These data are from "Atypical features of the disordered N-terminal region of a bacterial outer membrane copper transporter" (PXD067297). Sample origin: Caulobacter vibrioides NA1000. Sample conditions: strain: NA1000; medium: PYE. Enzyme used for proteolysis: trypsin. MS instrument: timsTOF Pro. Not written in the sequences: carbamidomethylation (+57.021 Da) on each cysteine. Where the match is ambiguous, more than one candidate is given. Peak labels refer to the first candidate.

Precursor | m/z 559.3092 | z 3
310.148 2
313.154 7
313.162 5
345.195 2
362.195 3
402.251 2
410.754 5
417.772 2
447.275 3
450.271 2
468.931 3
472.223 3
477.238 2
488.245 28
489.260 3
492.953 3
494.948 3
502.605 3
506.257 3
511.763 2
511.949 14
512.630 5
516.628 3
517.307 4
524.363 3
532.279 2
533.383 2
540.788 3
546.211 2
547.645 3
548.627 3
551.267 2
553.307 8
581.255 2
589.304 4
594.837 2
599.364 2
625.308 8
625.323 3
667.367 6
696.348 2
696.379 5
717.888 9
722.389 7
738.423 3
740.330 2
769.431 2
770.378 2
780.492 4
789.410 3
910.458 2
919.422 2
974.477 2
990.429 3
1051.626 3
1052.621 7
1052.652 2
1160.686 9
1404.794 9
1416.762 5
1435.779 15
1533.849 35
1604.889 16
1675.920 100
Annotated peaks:
internal TAH	310.148
y5++	313.154
y4	488.245
b11-H2O++	517.307
parent-H2O+++	553.307
b12++	594.837
y5	625.308
y12++	667.367
y6	696.348
y13++	717.888
b11	1051.626
y13-H2O	1416.762
y14	1533.849
y15	1604.889
parent	1675.920
Suggested sequence: AAVTVRPLATAHPSRE
Certainty: 0.75
Also possible: none found